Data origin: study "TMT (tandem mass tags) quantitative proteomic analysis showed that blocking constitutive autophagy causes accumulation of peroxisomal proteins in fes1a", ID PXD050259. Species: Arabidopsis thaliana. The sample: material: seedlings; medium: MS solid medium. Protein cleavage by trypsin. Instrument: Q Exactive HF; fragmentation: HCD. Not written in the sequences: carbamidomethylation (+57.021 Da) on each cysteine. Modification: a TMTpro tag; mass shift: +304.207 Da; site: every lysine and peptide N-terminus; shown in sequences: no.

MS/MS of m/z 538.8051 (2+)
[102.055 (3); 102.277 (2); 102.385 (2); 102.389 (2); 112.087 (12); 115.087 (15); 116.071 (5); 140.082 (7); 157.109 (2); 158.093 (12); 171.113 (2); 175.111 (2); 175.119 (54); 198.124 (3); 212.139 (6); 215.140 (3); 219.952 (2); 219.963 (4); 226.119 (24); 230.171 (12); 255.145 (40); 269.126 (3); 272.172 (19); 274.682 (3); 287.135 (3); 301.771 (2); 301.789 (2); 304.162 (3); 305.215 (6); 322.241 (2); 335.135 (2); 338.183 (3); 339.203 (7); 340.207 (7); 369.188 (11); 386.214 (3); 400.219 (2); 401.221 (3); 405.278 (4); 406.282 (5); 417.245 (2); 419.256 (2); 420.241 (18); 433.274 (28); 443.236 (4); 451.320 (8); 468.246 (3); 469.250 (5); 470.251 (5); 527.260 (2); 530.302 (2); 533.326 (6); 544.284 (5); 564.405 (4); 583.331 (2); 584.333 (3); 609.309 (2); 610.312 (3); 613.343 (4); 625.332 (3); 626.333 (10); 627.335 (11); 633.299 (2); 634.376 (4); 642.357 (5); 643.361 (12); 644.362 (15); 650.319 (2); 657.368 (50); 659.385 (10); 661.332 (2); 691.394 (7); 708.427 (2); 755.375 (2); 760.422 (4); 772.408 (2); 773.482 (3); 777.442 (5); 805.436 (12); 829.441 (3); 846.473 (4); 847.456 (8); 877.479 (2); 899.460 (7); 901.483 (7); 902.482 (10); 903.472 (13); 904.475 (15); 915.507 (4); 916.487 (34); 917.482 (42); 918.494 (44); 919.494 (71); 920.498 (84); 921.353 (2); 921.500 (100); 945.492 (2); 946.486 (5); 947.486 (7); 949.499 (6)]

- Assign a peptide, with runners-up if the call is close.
  DITGNPR (confident)

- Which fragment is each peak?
  112.09,Imm-R-NH3
157.11,y1-H2O
158.09,y1-NH3
175.12,y1
255.15,y2-NH3
269.13,int(GNP)
272.17,y2
305.22,tag ion
369.19,y3-NH3
386.21,y3
420.24,b1
443.24,y4
527.26,y5-NH3
533.33,b2
544.28,y5
634.38,b3
657.37,y6
691.39,b4
777.44,a5
805.44,b5
902.48,b6

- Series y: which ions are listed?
  y1, y2, y3, y4, y5 and y6.

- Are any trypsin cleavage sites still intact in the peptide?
  It has none.

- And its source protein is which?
  Heat shock 70 kDa protein 1 (HSP70-1, P22953), residues 258 to 264; it is shared, with other genes numbering 3.